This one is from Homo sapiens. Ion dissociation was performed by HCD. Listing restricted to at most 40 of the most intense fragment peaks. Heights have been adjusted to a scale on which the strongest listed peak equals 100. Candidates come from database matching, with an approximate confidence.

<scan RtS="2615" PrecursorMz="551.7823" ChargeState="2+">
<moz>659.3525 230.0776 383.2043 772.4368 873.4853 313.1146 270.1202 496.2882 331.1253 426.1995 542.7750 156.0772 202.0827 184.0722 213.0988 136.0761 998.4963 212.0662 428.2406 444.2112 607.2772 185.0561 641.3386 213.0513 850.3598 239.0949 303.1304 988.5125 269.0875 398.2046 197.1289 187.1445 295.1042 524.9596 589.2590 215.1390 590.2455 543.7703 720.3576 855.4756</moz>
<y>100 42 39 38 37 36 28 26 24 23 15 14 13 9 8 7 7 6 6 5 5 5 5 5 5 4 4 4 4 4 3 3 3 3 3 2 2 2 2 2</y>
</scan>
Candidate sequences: {"NDTIYILGGH": "near certain"}
Modified residues: none; Molecular formula: C49H75N13O16; Precursor error: +4.1 ppm; Explained intensity: 91%; Bond coverage: 9 of 9; Protein match: V(D)J recombination-activating protein 2 (RAG2, P55895); Observed mass: 1101.550 Da
Peaks accounted for:
* 156.0772 = y1+
* 213.0988 = y2+
* 270.1202 = y3+
* 383.2043 = y4+
* 496.2882 = y5+
* 659.3525 = y6+
* 772.4368 = y7+
* 873.4853 = y8+
* 988.5125 = y9+
* 230.0776 = b2+
* 331.1253 = b3+
* 444.2112 = b4+
* 607.2772 = b5+
* 720.3576 = b6+
* 855.4756 = y8-H2O+
* 428.2406 = y8-H2O++
* 212.0662 = b2-H2O+
* 213.0513 = b2-NH3+
* 313.1146 = b3-H2O+
* 426.1995 = b4-H2O+
* 589.2590 = b5-H2O+
* 590.2455 = b5-NH3+
* 202.0827 = a2+
* 303.1304 = a3+
* 542.7750 = precursor-H2O++
* 187.1445 = internal TI-CO
* 197.1289 = internal TI-H2O
* 215.1390 = internal TI
* 136.0761 = immonium Y